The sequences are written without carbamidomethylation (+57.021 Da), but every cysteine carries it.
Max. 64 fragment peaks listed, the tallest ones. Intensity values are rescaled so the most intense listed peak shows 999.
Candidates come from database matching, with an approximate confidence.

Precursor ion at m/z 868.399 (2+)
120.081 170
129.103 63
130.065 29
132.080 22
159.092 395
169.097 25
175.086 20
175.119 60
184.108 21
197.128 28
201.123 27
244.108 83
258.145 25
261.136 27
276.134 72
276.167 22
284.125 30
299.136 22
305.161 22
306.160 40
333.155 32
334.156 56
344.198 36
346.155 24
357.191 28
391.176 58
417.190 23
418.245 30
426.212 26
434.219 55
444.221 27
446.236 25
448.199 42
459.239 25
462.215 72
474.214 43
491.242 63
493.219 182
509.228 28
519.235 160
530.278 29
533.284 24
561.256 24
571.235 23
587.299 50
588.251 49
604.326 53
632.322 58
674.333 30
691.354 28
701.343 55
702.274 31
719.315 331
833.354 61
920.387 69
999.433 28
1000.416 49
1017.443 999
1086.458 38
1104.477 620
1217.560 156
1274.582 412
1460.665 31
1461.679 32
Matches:
#1 AGFWGLSPSNPEGCTR (0.99)
PTMs: only the fixed ones; Chemical formula: C75H110N22O24S; Calculated mass: 1734.7784 Da; Explained intensity: 85%; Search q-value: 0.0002
Assignments: 120.08 F immonium | 159.09 W immonium | 175.12 y1 | 201.12 int(LS) | 244.11 int(WG) | 258.15 int(GLS) | 276.13 b3 | 276.17 y2 | 284.13 int(PEG) | 299.14 int(PSN) | 306.16 int(FW-CO) | 334.16 int(FW) | 357.19 int(WGL) | 391.18 int(GFW) | 434.22 a4 | 448.20 int(GFWG) | 462.22 b4 | 491.24 a5 | 493.22 y4 | 509.23 y9(2+) | 519.24 b5 | 604.33 a6 | 632.32 b6 | 701.34 b7-H2O | 719.32 y6 | 833.35 y7 | 920.39 y8 | 999.43 y9-H2O | 1000.42 y9-NH3 | 1017.44 y9 | 1086.46 y10-H2O | 1104.48 y10 | 1217.56 y11 | 1274.58 y12 | 1460.67 y13 | 1461.68 y13 13C

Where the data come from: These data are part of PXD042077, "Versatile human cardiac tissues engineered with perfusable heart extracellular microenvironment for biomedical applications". Taxon: Sus scrofa domesticus. The sample: material: decellularized heart extracellular matrix hydrogel. Digestion was done with trypsin. MS/MS on Q Exactive HF, fragmentation by HCD.